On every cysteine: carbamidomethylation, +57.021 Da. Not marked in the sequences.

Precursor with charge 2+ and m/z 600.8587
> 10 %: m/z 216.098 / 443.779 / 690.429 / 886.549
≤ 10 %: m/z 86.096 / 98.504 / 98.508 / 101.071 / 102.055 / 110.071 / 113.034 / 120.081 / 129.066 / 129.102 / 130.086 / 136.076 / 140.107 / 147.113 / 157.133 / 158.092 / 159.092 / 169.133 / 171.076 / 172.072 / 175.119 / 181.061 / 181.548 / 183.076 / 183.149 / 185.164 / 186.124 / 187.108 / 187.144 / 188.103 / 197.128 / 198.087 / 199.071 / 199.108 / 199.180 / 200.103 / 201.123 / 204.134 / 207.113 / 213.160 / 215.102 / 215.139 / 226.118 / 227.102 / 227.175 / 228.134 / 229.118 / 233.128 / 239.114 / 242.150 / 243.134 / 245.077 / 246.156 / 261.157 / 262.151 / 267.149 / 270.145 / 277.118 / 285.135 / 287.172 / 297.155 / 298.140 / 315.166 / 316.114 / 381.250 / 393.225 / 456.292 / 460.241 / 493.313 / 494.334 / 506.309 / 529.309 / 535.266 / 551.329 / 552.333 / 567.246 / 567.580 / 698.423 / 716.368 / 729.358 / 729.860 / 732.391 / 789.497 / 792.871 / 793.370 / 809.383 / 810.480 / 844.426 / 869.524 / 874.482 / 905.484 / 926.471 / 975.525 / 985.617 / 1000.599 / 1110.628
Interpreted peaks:
86.096 → L/I immonium
120.081 → F immonium
158.092 → y1-NH3
169.133 → internal-VP-CO
175.119 → y1
188.103 → a2
197.128 → internal-VP
198.087 → b2-H2O
199.071 → b2-NH3
216.098 → b2
246.156 → y2
261.157 → internal-LF
287.172 → a3
297.155 → b3-H2O
298.140 → b3-NH3
315.166 → b3
381.250 → internal-PVK(prop)
393.225 → y3
443.779 → y7(2+)
493.313 → y8(2+)
494.334 → internal-PVK(prop)L
506.309 → y4
690.429 → y5
789.497 → y6
869.524 → y7-NH3
886.549 → y7
985.617 → y8
ID: TNVPVK(prop)LFAR (strong, 90%)
Elemental formula: C56H93N15O14; Share of listed intensity explained: 68%; From protein: RNA-binding protein Raly (RALY, Q9UKM9); Protein positions: 160-169; Organism: Homo sapiens; Measured neutral mass: 1199.703 Da; Stretches of unproven order: T1-N2

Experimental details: The study covers Escherichia coli and Homo sapiens. Experimental condition: strain: A549; material: cells; treatment: no fixation; dose: 1 mM labeling reagent; time: 30 min labeling; medium: Ham's F-12K with 10% FBS. The digestion used trypsin. Acquired on Orbitrap Eclipse with HCD.